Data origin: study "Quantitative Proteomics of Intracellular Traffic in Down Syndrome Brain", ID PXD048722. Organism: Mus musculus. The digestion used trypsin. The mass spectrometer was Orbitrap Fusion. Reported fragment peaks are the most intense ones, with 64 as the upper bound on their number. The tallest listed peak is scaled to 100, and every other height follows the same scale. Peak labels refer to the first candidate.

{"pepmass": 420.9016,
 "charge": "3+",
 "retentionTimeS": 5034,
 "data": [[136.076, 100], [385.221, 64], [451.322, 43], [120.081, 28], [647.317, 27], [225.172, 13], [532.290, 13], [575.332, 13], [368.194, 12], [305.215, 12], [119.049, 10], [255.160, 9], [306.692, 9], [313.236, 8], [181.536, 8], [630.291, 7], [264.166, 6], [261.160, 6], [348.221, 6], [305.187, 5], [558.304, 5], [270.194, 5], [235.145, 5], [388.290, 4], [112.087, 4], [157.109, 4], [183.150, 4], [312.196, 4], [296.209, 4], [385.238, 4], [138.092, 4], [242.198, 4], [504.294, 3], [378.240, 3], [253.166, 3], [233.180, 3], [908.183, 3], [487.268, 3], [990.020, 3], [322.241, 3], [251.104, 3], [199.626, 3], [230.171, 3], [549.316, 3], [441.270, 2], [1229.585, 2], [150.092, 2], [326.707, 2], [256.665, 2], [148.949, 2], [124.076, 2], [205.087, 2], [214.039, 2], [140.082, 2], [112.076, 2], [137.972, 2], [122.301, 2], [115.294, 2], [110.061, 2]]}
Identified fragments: y1 +K[TMTpro] (451.322), b2 +RL (270.194), b3 +D (385.221), b4 +F (532.290), b5 +D (647.317), b2-NH3 (253.166), b3-NH3 (368.194), b5-NH3 (630.291), a2 (242.198), a4 (504.294), imm. R-NH3 (112.087), imm. F (120.081), imm. Y (136.076), intact tag (305.215)
Match: RLDFDYK[TMTpro]
ID confidence: very high, 98%
Other candidates: none found
Mods: a TMTpro tag on K7
Monoisotopic mass: 1259.6835 Da
Precursor mass error: -0.4 ppm
Explained intensity: 63%
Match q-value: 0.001
Neutral mass: 1259.683 Da
Order taken from the database: R1-L2